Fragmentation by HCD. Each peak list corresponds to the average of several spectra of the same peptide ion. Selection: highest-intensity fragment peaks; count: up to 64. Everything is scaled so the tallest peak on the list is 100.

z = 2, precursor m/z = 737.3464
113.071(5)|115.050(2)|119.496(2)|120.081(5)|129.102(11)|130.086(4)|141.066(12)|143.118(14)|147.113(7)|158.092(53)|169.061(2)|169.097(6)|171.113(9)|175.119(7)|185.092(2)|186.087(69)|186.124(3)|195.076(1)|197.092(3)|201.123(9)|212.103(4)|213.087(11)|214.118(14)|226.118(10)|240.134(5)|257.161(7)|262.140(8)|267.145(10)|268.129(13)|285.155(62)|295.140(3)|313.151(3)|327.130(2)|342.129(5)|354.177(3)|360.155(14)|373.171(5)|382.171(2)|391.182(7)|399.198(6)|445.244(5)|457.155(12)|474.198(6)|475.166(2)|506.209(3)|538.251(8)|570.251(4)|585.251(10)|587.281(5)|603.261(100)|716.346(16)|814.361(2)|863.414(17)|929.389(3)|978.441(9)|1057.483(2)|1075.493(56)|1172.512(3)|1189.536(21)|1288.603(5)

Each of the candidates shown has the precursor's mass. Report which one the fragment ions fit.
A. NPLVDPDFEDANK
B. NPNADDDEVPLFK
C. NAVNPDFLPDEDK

NAVNPDFLPDEDK, listed as C.

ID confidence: very high
Explained peaks: 120.081 imm. F, 129.102 y1-H2O, 130.086 y1-NH3, 143.118 internal AV-CO, 147.113 y1, 158.092 a2, 169.061 b2-NH3, 171.113 internal AV, 185.092 internal PD-CO, 186.087 b2, 186.124 internal VN-CO, 212.103 internal NP, 213.087 internal PD, 214.118 internal VN, 257.161 a3, 262.140 y2, 267.145 b3-H2O, 268.129 b3-NH3, 285.155 b3, 327.130 internal NPD, 342.129 internal PDE, 360.155 internal PDF, 373.171 y3-H2O, 382.171 b4-NH3, 391.182 y3, 399.198 b4, 457.155 internal PDED, 474.198 internal NPDF, 506.209 y4, 538.251 y9++, 585.251 y5-H2O, 603.261 y5, 716.346 y6, 863.414 y7, 978.441 y8, 1057.483 y9-H2O, 1075.493 y9, 1172.512 y10-NH3, 1189.536 y10, 1288.603 y11